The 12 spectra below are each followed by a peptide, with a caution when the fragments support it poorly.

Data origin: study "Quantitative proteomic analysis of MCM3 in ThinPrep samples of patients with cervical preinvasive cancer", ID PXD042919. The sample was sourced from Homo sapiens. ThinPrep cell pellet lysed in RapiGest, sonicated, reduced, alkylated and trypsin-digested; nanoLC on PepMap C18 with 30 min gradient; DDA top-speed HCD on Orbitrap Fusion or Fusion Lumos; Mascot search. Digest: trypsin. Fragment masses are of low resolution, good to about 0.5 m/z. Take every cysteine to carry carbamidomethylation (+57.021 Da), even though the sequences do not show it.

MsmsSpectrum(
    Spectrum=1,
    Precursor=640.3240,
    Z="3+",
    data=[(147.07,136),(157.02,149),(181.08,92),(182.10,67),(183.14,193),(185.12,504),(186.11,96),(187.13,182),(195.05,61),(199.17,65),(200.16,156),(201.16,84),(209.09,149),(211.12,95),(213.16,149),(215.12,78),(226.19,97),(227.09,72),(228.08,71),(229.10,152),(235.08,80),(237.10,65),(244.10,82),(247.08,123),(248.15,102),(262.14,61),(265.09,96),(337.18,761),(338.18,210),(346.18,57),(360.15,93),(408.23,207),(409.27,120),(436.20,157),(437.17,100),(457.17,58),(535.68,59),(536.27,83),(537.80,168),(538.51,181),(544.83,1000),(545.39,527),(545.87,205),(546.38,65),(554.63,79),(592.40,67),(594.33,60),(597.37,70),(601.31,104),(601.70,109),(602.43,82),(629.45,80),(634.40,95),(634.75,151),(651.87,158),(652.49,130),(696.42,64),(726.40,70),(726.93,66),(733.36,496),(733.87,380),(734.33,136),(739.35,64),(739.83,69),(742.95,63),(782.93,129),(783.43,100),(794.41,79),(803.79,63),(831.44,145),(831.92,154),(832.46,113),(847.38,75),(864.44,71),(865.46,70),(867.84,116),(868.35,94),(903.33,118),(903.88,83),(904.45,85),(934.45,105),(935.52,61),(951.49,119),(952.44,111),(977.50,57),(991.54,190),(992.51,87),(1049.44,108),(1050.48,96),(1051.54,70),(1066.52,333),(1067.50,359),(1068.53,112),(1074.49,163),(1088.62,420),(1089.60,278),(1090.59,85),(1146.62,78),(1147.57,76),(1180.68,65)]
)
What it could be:
1. EPQVYTLPPSRE[Methyl]EMTK (prob. 35%)
2. EPQVYTLPPSREE[Methyl]MTK (prob. 35%)
3. EPQVYTLPPSR[Methyl]EEMTK (prob. 15%)
What each peak is for the first candidate:
y1	147.07
y8	991.54
y9	1088.62
y9++	544.83
y10++	601.70
y11++	651.87
y12++	733.36
y13++	782.93
b7	831.44
b2-H2O	209.09
b3-H2O	337.18
b4-H2O	436.20
a2	199.17
y8 13C	992.51
y9 13C	1089.60

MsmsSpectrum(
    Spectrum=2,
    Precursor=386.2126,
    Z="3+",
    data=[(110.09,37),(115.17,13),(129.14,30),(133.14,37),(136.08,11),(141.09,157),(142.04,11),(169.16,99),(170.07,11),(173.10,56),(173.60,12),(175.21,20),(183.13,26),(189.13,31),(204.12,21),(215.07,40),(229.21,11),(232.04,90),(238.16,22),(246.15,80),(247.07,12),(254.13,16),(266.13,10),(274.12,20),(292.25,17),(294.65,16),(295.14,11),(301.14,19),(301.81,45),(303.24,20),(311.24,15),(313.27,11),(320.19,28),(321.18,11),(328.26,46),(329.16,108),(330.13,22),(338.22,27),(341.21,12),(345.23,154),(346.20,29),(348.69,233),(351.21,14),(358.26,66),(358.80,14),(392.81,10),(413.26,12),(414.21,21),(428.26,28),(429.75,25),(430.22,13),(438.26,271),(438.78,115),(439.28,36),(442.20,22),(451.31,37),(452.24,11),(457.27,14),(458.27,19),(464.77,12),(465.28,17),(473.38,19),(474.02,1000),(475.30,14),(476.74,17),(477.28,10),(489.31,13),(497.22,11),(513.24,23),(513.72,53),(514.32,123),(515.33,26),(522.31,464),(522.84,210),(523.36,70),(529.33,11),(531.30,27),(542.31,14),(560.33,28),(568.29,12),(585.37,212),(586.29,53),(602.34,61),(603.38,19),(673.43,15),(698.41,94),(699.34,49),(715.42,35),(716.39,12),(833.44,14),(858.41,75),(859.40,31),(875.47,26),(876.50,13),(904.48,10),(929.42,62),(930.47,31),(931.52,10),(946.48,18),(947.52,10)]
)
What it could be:
1. IPACIAGER[Methyl]R (prob. 70%)
2. IPACIAGE[Methyl]RR (prob. 10%)
3. IPACIAGERR[Methyl] (prob. 10%)
What each peak is for the first candidate:
y1	175.21
y2	345.23
y4	531.30
y5	602.34
y5++	301.81
y6	715.42
y6++	358.26
y7	875.47
y7++	438.26
y8++	474.02
y9++	522.31
y9+++	348.69
b4	442.20
y2-NH3	328.26
y4-NH3	514.32
y5-NH3	585.37
y6-NH3	698.41
a2	183.13
y4-NH3 13C	515.33
y5-NH3 13C	586.29
y5 13C	603.38
y6-NH3 13C	699.34
y6 13C	716.39
y7 13C	876.50

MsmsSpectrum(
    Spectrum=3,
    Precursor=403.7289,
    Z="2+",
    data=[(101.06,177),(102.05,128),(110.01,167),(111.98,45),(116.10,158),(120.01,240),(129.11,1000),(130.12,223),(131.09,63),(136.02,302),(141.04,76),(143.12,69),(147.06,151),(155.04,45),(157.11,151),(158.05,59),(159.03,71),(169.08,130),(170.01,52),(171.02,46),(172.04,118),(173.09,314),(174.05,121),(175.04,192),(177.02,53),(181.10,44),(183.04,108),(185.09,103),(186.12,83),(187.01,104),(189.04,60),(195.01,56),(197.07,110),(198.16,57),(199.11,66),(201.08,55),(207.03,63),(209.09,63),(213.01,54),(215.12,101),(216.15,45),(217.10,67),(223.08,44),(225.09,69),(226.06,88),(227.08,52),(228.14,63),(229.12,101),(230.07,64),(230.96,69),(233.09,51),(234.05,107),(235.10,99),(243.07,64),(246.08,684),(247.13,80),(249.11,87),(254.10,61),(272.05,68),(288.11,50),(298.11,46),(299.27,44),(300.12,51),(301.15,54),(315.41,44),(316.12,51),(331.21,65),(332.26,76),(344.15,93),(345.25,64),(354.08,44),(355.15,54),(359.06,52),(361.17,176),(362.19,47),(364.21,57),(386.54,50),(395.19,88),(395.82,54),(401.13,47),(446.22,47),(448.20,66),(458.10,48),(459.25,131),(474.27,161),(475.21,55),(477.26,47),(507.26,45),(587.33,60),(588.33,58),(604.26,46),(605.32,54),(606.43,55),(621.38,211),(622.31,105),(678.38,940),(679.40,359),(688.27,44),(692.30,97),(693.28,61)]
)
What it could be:
1. KGFIDGR[Methyl] (prob. 65%)
2. KGFID[Methyl]GR (prob. 15%)
What each peak is for the first candidate:
y2	246.08
y3	361.17
y4	474.27
y5	621.38
y6	678.38
b2	186.12
b4	446.22
y2-H2O	228.14
y3-NH3	344.15
b2-NH3	169.08
b3-NH3	316.12
a1	101.06
immonium F	120.01
y3 13C	362.19
y4 13C	475.21
y5 13C	622.31
y6 13C	679.40

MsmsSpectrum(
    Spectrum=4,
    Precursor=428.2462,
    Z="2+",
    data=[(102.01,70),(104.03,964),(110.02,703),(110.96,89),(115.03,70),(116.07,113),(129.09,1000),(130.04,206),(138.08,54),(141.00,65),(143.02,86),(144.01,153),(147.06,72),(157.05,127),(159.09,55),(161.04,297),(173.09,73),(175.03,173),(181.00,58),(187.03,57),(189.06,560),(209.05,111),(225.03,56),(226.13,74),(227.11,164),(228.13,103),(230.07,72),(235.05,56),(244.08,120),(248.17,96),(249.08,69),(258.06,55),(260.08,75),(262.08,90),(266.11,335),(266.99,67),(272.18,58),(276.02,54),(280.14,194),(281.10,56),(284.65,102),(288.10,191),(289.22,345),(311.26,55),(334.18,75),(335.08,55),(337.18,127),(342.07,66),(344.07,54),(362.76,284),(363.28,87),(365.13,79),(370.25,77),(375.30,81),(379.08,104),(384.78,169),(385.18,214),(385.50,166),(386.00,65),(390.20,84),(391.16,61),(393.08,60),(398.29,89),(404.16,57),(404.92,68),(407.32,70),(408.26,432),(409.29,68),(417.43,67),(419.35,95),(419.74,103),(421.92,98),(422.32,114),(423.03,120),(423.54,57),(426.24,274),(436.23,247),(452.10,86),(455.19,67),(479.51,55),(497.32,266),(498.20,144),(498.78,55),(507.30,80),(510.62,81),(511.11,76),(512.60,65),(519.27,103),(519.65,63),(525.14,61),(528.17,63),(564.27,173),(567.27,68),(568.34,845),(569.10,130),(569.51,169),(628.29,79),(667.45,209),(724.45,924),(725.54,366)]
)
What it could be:
1. MGVAAHK[Methyl]K (prob. 85%)
What each peak is:
y1	147.06
y2	289.22
y3	426.24
y4	497.32
y5	568.34
y6	667.45
y7	724.45
y7++	362.76
b2	189.06
b3	288.10
b6	567.27
y1-H2O	129.09
y2-NH3	272.18
y3-H2O	408.26
a2	161.04
a3	260.08
precursor-H2O++	419.35
immonium H	110.02
y7 13C	725.54

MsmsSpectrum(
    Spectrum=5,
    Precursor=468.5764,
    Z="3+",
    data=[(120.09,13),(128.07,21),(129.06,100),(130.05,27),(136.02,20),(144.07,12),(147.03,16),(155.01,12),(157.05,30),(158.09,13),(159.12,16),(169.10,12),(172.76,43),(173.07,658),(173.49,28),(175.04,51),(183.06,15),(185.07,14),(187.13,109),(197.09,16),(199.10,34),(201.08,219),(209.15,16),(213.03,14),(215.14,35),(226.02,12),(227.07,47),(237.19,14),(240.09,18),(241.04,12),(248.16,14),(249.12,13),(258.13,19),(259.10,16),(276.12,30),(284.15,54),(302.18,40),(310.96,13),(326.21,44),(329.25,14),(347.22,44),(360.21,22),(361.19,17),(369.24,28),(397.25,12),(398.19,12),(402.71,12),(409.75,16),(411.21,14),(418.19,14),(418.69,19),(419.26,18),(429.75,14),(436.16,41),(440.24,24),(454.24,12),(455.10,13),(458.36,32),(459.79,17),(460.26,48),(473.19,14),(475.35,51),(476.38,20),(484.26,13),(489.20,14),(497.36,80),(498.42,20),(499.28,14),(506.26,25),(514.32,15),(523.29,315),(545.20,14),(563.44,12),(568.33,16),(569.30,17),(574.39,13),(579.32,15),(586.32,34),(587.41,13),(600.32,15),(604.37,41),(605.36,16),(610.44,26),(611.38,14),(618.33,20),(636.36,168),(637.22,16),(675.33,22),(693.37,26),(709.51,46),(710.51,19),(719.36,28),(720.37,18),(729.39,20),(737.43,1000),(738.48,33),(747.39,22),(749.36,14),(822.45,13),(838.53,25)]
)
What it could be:
1. KQELSE[Methyl]AEQATR (prob. 35%)
What each peak is:
y1	175.04
y2	276.12
y3	347.22
y4	475.35
y5	604.37
y6	675.33
b2++	129.06
b3-NH3	369.24
y4 13C	476.38
y5 13C	605.36

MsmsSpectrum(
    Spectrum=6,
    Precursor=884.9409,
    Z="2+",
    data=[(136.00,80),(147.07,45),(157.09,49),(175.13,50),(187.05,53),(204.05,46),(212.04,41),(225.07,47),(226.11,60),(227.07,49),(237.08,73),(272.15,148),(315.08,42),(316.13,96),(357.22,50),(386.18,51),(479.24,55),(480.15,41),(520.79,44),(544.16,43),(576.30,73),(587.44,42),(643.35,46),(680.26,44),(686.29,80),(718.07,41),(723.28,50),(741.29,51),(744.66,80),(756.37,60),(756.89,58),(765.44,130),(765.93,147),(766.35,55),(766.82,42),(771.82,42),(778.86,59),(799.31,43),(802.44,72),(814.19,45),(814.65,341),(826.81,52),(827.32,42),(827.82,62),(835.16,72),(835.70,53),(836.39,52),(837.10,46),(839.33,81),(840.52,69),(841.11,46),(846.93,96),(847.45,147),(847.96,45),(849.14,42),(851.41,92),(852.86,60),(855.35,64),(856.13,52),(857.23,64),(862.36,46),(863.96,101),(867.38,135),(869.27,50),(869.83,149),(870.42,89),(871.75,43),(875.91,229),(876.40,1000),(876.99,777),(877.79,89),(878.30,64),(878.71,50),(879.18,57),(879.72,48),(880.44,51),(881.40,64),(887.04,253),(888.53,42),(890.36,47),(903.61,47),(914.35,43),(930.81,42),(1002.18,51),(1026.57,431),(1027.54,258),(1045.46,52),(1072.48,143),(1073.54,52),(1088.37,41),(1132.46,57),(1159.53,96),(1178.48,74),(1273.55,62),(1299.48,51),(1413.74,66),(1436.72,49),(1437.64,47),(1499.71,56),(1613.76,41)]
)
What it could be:
1. RISIGGGSCAISGGYGSR[Methyl] (prob. 65%)
What each peak is:
y9	881.40
y14	1299.48
y16	1499.71
b3	357.22
b9	888.53
b11	1072.48
b12	1159.53
b14	1273.55
b15	1436.72
y3-NH3	316.13
y4-NH3	479.24
y7-NH3	680.26
b9-H2O	870.42
precursor-H2O++	876.40
immonium Y	136.00
b11 13C	1073.54
b15 13C	1437.64

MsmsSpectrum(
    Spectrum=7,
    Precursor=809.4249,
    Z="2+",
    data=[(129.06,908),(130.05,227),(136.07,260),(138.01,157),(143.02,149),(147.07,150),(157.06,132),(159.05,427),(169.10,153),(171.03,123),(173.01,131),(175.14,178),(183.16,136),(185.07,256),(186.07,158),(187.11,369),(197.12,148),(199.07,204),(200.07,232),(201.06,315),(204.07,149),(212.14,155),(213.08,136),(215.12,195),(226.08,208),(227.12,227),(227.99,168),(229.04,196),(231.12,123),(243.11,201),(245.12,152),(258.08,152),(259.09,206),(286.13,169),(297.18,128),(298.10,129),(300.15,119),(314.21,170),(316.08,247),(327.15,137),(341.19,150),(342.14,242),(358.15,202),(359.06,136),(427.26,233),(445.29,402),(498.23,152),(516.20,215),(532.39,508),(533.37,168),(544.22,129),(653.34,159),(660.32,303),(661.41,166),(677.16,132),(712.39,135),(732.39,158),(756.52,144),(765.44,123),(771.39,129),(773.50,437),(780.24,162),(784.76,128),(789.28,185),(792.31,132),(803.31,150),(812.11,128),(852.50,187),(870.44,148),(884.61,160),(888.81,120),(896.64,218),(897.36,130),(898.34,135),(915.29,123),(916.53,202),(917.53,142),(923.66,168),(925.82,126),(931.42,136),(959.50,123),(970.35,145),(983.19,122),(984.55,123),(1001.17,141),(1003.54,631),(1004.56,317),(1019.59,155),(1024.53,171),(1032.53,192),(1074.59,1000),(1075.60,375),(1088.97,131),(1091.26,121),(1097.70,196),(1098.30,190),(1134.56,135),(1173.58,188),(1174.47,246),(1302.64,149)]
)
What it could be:
1. SVEEVASE[Methyl]IQPFLR (prob. 90%)
What each peak is:
y1	175.14
y4	532.39
y5	660.32
y6	773.50
y7	916.53
y8	1003.54
y9	1074.59
y10	1173.58
y11	1302.64
b2	187.11
b3	316.08
b4	445.29
b5	544.22
b2-H2O	169.10
b3-H2O	298.10
b4-H2O	427.26
a2	159.05
a5	516.20
y4 13C	533.37
y5 13C	661.41
y7 13C	917.53
y8 13C	1004.56
y9 13C	1075.60

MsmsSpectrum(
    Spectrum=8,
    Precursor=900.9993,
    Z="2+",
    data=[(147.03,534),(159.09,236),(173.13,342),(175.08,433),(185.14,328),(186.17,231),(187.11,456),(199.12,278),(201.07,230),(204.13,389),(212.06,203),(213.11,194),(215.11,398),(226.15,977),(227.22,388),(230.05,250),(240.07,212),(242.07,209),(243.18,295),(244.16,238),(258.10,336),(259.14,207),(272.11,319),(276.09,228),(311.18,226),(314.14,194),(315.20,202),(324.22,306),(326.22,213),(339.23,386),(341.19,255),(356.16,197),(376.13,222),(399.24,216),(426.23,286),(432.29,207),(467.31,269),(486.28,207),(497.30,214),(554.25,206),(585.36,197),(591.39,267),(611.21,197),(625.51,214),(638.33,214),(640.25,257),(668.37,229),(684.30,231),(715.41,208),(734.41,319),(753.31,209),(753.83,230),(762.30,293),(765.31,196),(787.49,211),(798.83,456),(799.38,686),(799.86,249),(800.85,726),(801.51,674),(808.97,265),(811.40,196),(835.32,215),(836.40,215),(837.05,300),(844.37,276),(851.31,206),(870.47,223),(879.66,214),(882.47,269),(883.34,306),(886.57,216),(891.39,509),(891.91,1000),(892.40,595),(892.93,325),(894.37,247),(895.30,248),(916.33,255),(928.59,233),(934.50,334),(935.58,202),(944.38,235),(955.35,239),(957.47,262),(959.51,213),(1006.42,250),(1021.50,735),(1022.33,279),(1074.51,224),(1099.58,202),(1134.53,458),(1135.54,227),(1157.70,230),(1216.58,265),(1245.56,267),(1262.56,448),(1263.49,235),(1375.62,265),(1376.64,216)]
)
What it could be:
1. LASLEELKRQAELDGK at M+1 (prob. 99%)
What each peak is:
y1	147.03
y2	204.13
y4	432.29
y8	916.33
y10	1157.70
b2	185.14
b3	272.11
a5	486.28
precursor-H2O++	891.39

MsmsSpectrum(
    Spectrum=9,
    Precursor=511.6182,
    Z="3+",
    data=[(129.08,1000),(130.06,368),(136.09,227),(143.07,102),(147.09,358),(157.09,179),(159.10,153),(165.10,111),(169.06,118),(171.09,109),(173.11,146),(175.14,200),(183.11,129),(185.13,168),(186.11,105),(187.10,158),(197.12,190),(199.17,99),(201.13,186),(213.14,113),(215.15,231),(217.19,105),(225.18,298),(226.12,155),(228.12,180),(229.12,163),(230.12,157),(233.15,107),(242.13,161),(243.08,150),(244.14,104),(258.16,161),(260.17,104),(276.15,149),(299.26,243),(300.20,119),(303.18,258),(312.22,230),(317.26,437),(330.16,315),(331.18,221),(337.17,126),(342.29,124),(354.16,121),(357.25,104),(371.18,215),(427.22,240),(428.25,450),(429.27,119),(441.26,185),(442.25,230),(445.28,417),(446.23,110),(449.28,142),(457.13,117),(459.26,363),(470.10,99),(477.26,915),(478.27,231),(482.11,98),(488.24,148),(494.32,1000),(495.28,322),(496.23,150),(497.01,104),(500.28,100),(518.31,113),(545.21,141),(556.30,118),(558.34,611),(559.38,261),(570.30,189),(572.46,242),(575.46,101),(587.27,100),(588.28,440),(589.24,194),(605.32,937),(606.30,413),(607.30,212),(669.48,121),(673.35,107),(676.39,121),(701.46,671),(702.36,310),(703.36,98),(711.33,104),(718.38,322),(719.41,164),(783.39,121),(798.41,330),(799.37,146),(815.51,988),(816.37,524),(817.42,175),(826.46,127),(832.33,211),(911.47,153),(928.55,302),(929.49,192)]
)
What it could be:
1. KGGSFQLNE[Methyl]LQGLK (prob. 90%)
What each peak is:
y1	147.09
y2	260.17
y3	317.26
y4	445.28
y5	558.34
y6	701.46
y7	815.51
y8	928.55
b4	330.16
b5	477.26
b6	605.32
b6++	303.18
b7	718.38
b9++	488.24
y1-H2O	129.08
y3-H2O	299.26
b2-NH3	169.06
b3-H2O	225.18
b5-H2O	459.26
b6-H2O	587.27
b6-NH3	588.28
a3	215.15
y4 13C	446.23
b5 13C	478.27
y5 13C	559.38
b6-NH3 13C	589.24
b6 13C	606.30
y6 13C	702.36
b7 13C	719.41
y7 13C	816.37
y8 13C	929.49

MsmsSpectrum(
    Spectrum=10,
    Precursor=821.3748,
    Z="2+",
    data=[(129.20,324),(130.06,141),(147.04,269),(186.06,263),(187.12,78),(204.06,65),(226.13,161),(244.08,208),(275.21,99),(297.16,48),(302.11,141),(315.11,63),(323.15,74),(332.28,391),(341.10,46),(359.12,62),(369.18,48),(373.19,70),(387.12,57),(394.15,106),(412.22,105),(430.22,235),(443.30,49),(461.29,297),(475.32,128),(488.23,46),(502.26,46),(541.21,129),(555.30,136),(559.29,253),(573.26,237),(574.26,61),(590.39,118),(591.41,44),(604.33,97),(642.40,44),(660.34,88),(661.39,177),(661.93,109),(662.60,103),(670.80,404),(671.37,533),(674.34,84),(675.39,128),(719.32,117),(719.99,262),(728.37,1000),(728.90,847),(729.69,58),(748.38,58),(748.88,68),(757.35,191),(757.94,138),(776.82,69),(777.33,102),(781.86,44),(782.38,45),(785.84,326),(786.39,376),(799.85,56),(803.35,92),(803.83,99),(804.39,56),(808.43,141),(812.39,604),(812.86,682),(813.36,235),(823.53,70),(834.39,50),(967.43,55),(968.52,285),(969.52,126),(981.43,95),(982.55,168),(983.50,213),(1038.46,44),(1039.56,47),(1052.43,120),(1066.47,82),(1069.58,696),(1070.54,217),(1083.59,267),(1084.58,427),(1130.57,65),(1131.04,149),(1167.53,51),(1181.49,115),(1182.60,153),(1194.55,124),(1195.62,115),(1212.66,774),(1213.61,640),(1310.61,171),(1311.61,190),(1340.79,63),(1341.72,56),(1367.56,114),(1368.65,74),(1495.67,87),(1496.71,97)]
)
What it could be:
1. ADDKE[Methyl]TCFAEEGKK (prob. 75%)
2. ADDKETCFAE[Methyl]EGKK (prob. 5%)
What each peak is for the first candidate:
y1	147.04
y2	275.21
y3	332.28
y4	461.29
y5	590.39
y6	661.39
y7	808.43
y8	968.52
y9	1069.58
y10	1212.66
y11	1340.79
y11++	670.80
y12++	728.37
y13++	785.84
b2	187.12
b3	302.11
b4	430.22
b5	573.26
b6	674.34
b7	834.39
b8	981.43
b9	1052.43
b10	1181.49
b11	1310.61
b12	1367.56
b13	1495.67
b13++	748.38
y1-H2O	129.20
y4-H2O	443.30
y10-H2O	1194.55
b4-H2O	412.22
b5-H2O	555.30
precursor-H2O++	812.86
b5 13C	574.26
y5 13C	591.41
y8 13C	969.52
y9 13C	1070.54
y10-H2O 13C	1195.62
y10 13C	1213.61
y11 13C	1341.72
b12 13C	1368.65
b13 13C	1496.71

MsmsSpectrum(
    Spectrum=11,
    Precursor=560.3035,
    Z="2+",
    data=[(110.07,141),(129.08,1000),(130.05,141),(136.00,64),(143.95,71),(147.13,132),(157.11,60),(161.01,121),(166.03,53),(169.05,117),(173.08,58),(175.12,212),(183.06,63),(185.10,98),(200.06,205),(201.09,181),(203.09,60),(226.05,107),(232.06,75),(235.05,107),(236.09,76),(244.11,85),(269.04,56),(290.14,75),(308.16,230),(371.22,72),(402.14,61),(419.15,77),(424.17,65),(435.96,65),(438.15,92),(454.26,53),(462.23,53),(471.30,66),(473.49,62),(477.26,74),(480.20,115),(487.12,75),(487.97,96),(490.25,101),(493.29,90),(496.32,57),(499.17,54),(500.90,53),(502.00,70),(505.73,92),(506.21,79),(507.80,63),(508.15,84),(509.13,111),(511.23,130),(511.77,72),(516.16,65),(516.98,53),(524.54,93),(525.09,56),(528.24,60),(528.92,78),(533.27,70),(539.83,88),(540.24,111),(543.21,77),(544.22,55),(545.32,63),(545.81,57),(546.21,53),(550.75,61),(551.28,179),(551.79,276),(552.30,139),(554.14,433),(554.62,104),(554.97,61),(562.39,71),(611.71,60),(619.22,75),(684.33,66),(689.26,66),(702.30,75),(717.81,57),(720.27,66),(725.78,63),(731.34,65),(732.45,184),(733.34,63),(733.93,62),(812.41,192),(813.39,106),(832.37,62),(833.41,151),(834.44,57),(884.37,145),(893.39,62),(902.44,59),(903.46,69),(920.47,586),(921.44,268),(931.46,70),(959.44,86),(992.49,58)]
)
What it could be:
1. AKSTLEAE[Methyl]TR (prob. 85%)
What each peak is:
y1	175.12
y3	419.15
y4	490.25
y5	619.22
y6	732.45
y7	833.41
y8	920.47
b2	200.06
y1-H2O	157.11
y8-H2O	902.44
y8-NH3	903.46
b2-NH3	183.06
b4-NH3	371.22
b7-NH3	684.33
precursor-H2O++	551.28
y6 13C	733.34
y7 13C	834.44
y8 13C	921.44

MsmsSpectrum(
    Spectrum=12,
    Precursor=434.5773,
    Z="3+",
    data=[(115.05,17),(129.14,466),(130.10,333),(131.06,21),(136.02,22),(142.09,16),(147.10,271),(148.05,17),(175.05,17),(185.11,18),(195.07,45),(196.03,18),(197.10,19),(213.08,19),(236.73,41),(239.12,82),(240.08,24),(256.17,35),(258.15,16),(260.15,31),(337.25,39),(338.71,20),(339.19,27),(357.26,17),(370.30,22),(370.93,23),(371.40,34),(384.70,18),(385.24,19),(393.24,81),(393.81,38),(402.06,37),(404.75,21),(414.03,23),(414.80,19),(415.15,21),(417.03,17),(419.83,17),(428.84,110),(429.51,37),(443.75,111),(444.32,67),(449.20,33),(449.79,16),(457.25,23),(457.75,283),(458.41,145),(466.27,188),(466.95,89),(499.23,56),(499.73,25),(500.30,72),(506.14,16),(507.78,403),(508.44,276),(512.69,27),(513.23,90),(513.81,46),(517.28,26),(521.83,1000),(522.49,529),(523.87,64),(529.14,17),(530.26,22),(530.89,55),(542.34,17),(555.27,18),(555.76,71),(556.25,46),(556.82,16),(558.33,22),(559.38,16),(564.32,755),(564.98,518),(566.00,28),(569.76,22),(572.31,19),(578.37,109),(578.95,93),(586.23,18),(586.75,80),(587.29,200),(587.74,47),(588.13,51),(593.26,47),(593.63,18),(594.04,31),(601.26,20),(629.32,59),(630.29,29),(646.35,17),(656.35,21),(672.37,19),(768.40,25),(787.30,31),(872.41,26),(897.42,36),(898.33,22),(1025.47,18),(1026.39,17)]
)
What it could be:
1. VRTE[Methyl]EREQIK (prob. 75%)
2. VRTEE[Methyl]REQIK (prob. 15%)
What each peak is for the first candidate:
y1	147.10
y2	260.15
y4	517.28
y5++	337.25
y8++	523.87
b2	256.17
b5	629.32
b7++	457.75
b8++	521.83
b9++	578.37
b2-NH3	239.12
b3-H2O	339.19
b8-NH3++ or b8-H2O++	513.23
precursor-H2O+++	428.84
b5 13C	630.29